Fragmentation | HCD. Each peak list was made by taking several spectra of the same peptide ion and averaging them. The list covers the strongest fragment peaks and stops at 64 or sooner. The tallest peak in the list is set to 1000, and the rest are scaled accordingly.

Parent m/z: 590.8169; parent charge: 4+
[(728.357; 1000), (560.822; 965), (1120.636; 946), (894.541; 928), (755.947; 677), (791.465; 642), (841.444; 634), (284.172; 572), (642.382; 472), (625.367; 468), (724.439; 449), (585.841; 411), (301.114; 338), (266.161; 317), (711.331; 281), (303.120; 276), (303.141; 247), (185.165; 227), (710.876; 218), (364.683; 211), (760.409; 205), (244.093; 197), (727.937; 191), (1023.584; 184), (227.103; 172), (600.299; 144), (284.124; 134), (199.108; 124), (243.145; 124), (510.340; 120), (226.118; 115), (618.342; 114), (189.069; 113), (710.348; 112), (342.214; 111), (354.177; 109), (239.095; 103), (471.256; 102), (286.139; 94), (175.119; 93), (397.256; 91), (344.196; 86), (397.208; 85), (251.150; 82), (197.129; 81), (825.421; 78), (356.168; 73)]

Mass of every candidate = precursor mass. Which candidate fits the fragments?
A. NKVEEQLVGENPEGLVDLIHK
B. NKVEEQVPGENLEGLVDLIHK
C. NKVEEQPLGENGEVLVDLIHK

Option A. Ion types: b and y; matched: 18 for A, 13 for B and 12 for C.

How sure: 99%
Fragment annotation: 199.108 (internal PE-CO); 226.118 (b2-NH3+); 227.103 (internal PE); 243.145 (b2+); 244.093 (internal EN); 251.150 (internal IH); 266.161 (y2-H2O+); 284.124 (internal PEG); 284.172 (y2+); 286.139 (internal VGE); 301.114 (internal GEN); 342.214 (b3+); 356.168 (b6-NH3++); 364.683 (b6++); 397.208 (internal PEGL); 397.256 (y3+); 471.256 (b4+); 510.340 (y4+); 560.822 (y10++); 600.299 (b5+); 625.367 (y5+); 710.348 (b6-H2O+); 710.876 (y13++); 711.331 (b6-NH3+); 724.439 (y6+); 728.357 (b6+); 760.409 (y14++); 841.444 (b7+); 894.541 (y8+); 1023.584 (y9+); 1120.636 (y10+)